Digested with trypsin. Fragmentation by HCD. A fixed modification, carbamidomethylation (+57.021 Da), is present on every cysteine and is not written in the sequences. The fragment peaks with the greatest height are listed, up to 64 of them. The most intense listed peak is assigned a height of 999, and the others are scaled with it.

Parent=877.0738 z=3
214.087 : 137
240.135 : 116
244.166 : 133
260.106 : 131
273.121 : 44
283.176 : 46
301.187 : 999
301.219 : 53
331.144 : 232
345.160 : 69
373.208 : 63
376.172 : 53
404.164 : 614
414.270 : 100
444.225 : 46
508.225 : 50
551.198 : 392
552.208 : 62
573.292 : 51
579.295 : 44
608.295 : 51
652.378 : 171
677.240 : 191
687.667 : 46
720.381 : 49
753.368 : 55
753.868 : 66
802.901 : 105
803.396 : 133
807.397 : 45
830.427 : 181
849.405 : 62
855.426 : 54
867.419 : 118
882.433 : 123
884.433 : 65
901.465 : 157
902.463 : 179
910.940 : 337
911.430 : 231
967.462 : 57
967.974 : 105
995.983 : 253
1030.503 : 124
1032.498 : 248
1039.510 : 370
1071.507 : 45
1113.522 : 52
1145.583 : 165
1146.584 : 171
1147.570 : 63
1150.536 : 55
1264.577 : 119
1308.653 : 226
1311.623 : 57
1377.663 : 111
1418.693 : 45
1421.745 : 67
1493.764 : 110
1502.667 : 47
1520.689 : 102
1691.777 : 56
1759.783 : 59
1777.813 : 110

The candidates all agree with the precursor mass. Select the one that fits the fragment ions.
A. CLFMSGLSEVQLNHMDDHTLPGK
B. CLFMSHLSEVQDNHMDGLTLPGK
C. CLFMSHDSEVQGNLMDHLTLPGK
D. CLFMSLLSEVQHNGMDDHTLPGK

CLFMSGLSEVQLNHMDDHTLPGK (A). The b and y ion matches total 14 for A, 4 for B, 4 for C and 7 for D.

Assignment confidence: high, 90%
Annotated peaks: 301.19 y3, 414.27 y4, 652.38 y6, 882.43 y8, 1150.54 y10, 1264.58 y11, 1377.66 y12, 753.37 y13²⁺, 802.90 y14²⁺, 867.42 y15²⁺, 910.94 y16²⁺, 967.46 y17²⁺, 995.98 y18²⁺, 1039.51 y19²⁺, 283.18 y3-H2O, 1030.50 y19-H2O²⁺, 753.87 y13²⁺ 13C, 803.40 y14²⁺ 13C